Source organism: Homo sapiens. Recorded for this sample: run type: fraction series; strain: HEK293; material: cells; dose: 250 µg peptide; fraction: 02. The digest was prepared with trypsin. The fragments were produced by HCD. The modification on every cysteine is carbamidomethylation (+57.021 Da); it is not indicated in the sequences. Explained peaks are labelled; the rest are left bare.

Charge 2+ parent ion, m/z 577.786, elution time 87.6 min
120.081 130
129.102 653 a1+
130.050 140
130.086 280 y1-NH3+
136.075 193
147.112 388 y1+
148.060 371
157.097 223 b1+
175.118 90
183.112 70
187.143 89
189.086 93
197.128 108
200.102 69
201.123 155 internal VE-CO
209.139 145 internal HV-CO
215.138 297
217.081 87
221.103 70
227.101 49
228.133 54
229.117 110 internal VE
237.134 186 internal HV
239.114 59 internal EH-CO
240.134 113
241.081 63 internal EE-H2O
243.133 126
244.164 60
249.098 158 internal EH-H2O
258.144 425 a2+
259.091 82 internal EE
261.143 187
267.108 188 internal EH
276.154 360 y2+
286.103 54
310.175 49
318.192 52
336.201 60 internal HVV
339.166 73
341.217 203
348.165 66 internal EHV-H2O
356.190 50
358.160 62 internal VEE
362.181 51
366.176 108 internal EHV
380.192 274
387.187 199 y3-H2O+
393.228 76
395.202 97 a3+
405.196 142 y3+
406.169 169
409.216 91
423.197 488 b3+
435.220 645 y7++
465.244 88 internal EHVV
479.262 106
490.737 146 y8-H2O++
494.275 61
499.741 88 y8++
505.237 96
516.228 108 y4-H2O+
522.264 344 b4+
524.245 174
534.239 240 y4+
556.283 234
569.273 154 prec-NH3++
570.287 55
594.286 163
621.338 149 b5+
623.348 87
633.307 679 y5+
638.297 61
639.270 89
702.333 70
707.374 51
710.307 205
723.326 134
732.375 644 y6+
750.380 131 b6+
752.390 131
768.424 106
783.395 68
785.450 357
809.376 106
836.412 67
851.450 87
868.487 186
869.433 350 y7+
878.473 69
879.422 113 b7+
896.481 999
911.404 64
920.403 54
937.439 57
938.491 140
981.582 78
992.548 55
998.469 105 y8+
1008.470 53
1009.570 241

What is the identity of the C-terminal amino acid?
K, that is, lysine.

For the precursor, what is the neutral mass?
Subtract 1.00728 from the m/z and multiply the result by 2: 1153.557 Da.

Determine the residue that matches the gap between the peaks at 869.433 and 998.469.
The gap comes to 129.036. The residue that fits is glutamate (E), residue mass 129.043.

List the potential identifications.
[Carbamyl]-LEHVVEEEK
Posterior probability: 99%

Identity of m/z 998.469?
The signal at m/z 998.469 corresponds to y8+, namely the last 8 residues (EHVVEEEK), charge 1+.

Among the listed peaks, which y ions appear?
y1, y2, y3, y4, y5, y6, y7 and y8.